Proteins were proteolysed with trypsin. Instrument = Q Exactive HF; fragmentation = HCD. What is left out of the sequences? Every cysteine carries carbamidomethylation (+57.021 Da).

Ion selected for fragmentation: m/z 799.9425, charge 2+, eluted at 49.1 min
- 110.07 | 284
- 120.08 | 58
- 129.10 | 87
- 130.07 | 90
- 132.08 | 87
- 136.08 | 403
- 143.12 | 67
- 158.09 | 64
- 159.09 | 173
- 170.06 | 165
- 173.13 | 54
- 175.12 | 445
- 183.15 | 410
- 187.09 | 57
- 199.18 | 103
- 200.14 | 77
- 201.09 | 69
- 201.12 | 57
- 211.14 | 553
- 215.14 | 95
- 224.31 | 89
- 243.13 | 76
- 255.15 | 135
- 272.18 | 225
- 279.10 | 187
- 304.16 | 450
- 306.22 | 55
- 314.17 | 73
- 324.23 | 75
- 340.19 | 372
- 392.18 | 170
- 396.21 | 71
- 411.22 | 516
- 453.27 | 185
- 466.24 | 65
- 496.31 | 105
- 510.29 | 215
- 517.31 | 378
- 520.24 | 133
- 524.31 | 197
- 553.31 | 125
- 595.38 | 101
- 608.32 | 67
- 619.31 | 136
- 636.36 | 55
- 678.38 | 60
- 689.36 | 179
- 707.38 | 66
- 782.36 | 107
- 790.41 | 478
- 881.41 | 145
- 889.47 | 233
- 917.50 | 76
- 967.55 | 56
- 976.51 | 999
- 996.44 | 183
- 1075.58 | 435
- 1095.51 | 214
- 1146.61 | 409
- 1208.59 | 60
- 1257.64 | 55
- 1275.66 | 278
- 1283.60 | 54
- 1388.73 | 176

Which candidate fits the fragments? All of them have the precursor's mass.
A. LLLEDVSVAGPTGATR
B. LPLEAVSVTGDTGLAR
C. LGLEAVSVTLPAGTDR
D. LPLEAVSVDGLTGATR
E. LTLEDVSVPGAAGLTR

Select B (LPLEAVSVTGDTGLAR). Matching b and y ions: 1 for A, 15 for B, 1 for C, 12 for D and 3 for E.

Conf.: very high, 99%
Matched peaks: 175.12 (y1) | 517.31 (y5) | 689.36 (y7) | 790.41 (y8) | 889.47 (y9) | 976.51 (y10) | 1075.58 (y11) | 1146.61 (y12) | 1275.66 (y13) | 1388.73 (y14) | 211.14 (b2) | 324.23 (b3) | 453.27 (b4) | 524.31 (b5) | 967.55 (b10) | 158.09 (y1-NH3) | 1257.64 (y13-H2O) | 306.22 (b3-H2O) | 183.15 (a2) | 496.31 (a5) | 173.13 (internal VT-CO) | 201.09 (internal EA) | 201.12 (internal VT) | 215.14 (internal LE-CO) | 243.13 (internal LE) | 314.17 (internal LEA) | 340.19 (internal PLE) | 411.22 (internal PLEA) | 510.29 (internal PLEAV)